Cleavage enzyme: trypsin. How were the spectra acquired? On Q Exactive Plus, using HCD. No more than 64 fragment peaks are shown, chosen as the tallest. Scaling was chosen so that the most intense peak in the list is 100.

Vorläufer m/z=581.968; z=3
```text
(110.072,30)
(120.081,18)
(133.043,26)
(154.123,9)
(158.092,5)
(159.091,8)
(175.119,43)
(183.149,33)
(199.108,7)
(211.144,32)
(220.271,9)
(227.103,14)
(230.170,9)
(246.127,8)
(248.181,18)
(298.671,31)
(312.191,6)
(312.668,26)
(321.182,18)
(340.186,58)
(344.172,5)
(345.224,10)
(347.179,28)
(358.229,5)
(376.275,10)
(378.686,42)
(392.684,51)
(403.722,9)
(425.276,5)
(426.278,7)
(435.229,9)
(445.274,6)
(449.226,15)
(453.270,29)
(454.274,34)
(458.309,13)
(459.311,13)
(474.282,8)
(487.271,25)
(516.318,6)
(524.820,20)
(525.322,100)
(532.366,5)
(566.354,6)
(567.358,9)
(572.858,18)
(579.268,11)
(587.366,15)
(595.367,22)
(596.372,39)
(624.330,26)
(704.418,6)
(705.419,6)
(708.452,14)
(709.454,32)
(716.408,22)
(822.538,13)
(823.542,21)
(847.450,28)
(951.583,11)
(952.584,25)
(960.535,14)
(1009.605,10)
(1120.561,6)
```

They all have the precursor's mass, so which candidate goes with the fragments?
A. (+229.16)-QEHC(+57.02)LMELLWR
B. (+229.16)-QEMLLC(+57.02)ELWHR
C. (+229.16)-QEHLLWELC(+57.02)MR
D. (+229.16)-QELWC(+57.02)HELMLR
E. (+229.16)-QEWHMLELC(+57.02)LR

A, (+229.16)-QEHC(+57.02)LMELLWR. b and y ion matches: 14 for A, 3 for B, 7 for C, 3 for D and 3 for E.

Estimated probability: 99%
Identified fragments:
imm H: 110.072
imm C(cam): 133.043
y1-NH3+: 158.092
imm W: 159.091
y1+: 175.119
whole tag: 230.170
b3++: 312.668
y2-NH3+: 344.172
b1+: 358.229
b4++: 392.684
b5++: 449.226
y3+: 474.282
b2+: 487.271
b7++: 579.268
y4+: 587.366
b3+: 624.330
y5+: 716.408
y6+: 847.450
y7+: 960.535
y8+: 1120.561